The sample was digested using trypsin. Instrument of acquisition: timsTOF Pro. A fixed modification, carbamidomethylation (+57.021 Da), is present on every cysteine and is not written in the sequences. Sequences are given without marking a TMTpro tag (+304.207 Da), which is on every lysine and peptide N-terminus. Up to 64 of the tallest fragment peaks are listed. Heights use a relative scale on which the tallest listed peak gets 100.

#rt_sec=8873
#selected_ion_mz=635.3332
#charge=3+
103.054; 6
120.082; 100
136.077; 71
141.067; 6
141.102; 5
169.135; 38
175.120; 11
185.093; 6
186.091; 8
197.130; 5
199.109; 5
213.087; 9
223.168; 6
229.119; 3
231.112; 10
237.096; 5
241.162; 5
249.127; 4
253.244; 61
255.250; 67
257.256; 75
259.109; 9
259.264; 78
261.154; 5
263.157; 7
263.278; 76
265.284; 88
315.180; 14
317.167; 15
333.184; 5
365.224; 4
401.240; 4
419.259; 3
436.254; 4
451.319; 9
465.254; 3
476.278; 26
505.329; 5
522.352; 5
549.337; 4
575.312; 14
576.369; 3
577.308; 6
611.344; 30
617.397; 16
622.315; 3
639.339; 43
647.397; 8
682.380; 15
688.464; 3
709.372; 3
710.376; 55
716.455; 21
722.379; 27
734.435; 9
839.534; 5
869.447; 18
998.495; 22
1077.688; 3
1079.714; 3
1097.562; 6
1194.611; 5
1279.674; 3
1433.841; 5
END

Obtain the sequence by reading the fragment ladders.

At charge 3+, a precursor m/z of 635.3332 gives a neutral mass of 1902.978 Da.

Reading the y ions from the C-terminus, with water plus a proton (19.018) as the start:
y1 175.120: +156.102 = R
y3 333.184: +158.064 = a gap that may be A + S, or G + T (this step gives no order)
y5 575.312: +242.128 = a gap that may be E + L/I (this step gives no order)
y6 722.379: +147.067 = F
y7 869.447: +147.068 = F
y8 998.495: +129.048 = E
y9 1097.562: +99.067 = V
y10 1194.611: +97.049 = P
From the end of the y ladder to the whole peptide (MH+): 709.37 = a stretch of undetermined residues

b ions: N-terminus first, starting mass one proton (1.007):
b1 419.259: +418.252 = N with the terminal +304.21
b2 476.278: +57.019 = G
b3 639.339: +163.061 = Y
b4 710.376: +71.037 = A

These singly charged ions give only part of the sequence: NGYAPVEFF(242.128 Da)(158.064 Da)R.

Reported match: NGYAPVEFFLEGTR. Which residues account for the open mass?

LE accounts for the 242.128 gap (calc. 242.127).
GT accounts for the 158.064 gap (calc. 158.069).
Calculated mass 1902.980 Da; observed 1902.978 Da.

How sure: very strong
Fragment ions: 175.120: y1, 333.184: y3, 575.312: y5, 722.379: y6, 869.447: y7, 998.495: y8, 1097.562: y9, 1194.611: y10, 419.259: b1, 476.278: b2, 639.339: b3, 710.376: b4, 315.180: y3-18, 622.315: b3-17, 611.344: a3, 682.380: a4, 120.082: imm F, 136.077: imm Y